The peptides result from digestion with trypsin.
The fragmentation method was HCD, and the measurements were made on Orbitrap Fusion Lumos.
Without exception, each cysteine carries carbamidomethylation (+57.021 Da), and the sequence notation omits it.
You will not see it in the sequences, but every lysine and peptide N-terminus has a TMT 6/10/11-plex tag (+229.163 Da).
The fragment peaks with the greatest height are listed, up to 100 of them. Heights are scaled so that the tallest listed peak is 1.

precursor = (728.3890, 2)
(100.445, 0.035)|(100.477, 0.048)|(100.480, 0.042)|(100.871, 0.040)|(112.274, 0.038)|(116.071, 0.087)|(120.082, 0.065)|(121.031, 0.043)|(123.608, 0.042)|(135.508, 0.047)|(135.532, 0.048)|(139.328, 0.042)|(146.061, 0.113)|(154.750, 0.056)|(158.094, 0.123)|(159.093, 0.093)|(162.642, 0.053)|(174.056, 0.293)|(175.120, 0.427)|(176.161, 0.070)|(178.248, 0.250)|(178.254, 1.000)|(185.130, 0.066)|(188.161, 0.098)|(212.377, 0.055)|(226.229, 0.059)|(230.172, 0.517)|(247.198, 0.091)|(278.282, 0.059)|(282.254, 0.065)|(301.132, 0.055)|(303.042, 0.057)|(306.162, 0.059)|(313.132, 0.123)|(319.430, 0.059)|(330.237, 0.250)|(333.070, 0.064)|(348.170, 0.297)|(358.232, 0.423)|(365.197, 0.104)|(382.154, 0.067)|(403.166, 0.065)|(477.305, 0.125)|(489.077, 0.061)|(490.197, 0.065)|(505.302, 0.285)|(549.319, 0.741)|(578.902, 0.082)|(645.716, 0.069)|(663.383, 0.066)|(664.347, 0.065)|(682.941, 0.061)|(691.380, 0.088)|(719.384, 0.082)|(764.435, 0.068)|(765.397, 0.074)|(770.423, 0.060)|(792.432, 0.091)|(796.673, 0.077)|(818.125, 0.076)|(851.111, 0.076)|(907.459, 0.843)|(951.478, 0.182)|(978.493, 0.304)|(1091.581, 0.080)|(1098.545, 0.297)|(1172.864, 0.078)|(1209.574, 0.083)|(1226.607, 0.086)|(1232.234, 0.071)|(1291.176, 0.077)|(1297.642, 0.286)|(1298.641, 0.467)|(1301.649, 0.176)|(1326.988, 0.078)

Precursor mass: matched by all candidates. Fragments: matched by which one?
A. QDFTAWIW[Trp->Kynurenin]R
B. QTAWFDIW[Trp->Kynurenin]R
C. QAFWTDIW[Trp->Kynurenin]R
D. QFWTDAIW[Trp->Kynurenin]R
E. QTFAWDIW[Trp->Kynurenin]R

Answer: D, QFWTDAIW[Trp->Kynurenin]R.

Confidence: 0.90
What each peak is:
mz,ion
175.12,y1+
365.20,y2+
549.32,y4+
664.35,y5+
765.40,y6+
951.48,y7+
1098.55,y8+
358.23,b1+
505.30,b2+
691.38,b3+
792.43,b4+
907.46,b5+
978.49,b6+
1091.58,b7+
158.09,y1-NH3+
348.17,y2-NH3+
330.24,a1+
477.31,a2+
663.38,a3+
764.44,a4+
719.38,precursor-H2O++
185.13,int. AI
403.17,int. WTD
120.08,imm. F
159.09,imm. W
230.17,intact tag